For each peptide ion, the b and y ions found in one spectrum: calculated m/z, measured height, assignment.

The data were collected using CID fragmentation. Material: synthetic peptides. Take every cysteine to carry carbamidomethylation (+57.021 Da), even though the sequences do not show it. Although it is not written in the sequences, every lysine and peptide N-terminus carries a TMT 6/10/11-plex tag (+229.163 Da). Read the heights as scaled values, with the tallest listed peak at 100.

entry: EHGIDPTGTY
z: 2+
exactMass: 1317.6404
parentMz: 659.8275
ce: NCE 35
peak_mz: [283.129, 340.150, 359.213, 391.206, 439.732, 441.198, 490.256, 496.272, 518.767, 538.251, 553.293, 569.291, 653.278, 666.377, 781.404, 823.383, 878.457, 960.442, 979.505, 1036.526]
ab: [2, 1, 3, 11, 4, 1, 11, 11, 18, 51, 7, 39, 2, 16, 100, 2, 2, 2, 3, 3]
label: ["y2", "y3", "b1", "b5(2+)", "b6(2+)", "y4", "b7(2+)", "b2", "b8(2+)", "y5", "b3", "b9(2+)", "y6", "b4", "b5", "y8", "b6", "y9", "b7", "b8"]

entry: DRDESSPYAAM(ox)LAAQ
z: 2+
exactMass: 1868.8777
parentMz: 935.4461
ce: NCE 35
peak_mz: [345.197, 616.325, 625.796, 661.315, 734.832, 745.368, 791.374, 826.893, 832.400, 862.412, 919.432, 951.460, 1179.548, 1250.585, 1321.622, 1525.695]
ab: [7, 20, 10, 20, 30, 10, 50, 100, 3, 93, 10, 3, 10, 17, 13, 3]
label: ["b1", "b3", "b9(2+)", "b10(2+)", "b11(2+)", "b4", "b12(2+)", "b13(2+)", "b5", "b14(2+)", "b6", "y9", "b8", "b9", "b10", "y14"]

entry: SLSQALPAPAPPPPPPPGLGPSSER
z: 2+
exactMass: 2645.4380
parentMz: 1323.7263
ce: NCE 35
peak_mz: [430.286, 517.318, 575.278, 632.300, 644.338, 645.377, 716.414, 741.391, 745.384, 802.405, 829.498, 899.458, 909.481, 926.551, 966.023, 996.511, 997.588, 1093.564, 1094.641, 1165.678, 1190.616, 1262.731, 1287.669, 1359.783, 1384.722, 1456.836, 1481.775, 1552.812, 1553.889, 1649.865, 1650.942, 1720.902, 1817.954, 1931.039]
ab: [2, 4, 1, 4, 3, 19, 44, 4, 1, 3, 79, 5, 2, 5, 1, 11, 32, 17, 9, 55, 20, 6, 22, 5, 20, 4, 100, 2, 4, 33, 24, 3, 54, 5]
label: ["b2", "b3", "y5", "y6", "y13(2+)", "b4", "b5", "y15(2+)", "y7", "y8", "b6", "y9", "y19(2+)", "b7", "y20(2+)", "y10", "b8", "y11", "b9", "b10", "y12", "b11", "y13", "b12", "y14", "b13", "y15", "y16", "b14", "y17", "b15", "y18", "y19", "y20"]

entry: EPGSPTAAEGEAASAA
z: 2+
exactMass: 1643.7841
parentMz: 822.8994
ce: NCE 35
peak_mz: [359.213, 576.262, 600.319, 705.305, 776.342, 798.419, 847.379, 869.457, 940.494, 1045.480, 1069.536, 1255.600, 1286.586]
ab: [100, 8, 25, 17, 8, 17, 17, 17, 33, 8, 17, 17, 42]
label: ["b1", "y7", "b4", "y8", "y9", "b6", "y10", "b7", "b8", "y12", "b9", "b11", "y15"]

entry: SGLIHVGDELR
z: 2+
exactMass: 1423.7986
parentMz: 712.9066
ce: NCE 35
peak_mz: [288.203, 317.202, 344.685, 369.229, 374.224, 417.246, 418.763, 447.274, 469.756, 487.308, 504.787, 526.298, 532.273, 554.809, 569.309, 589.294, 600.392, 625.851, 688.362, 737.451, 825.421, 836.519, 893.541, 938.505, 1008.568, 1051.589, 1108.611, 1137.610, 1250.694]
ab: [59, 9, 3, 15, 18, 79, 12, 9, 6, 50, 24, 3, 3, 9, 24, 35, 68, 24, 41, 53, 62, 35, 15, 32, 100, 9, 21, 47, 24]
label: ["y2", "b1", "y6(2+)", "b5(2+)", "b2", "y3", "b6(2+)", "b7(2+)", "y8(2+)", "b3", "b8(2+)", "y9(2+)", "y4", "y10(2+)", "b9(2+)", "y5", "b4", "b10(2+)", "y6", "b5", "y7", "b6", "b7", "y8", "b8", "y9", "y10", "b9", "b10"]

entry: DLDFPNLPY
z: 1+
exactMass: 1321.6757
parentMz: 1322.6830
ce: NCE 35
peak_mz: [458.281, 573.308, 603.314, 720.377, 750.382, 817.429, 931.472, 978.493, 1044.556, 1141.609]
ab: [6, 100, 3, 85, 11, 6, 71, 1, 67, 10]
label: ["b2", "b3", "y5", "b4", "y6", "b5", "b6", "y8", "b7", "b8"]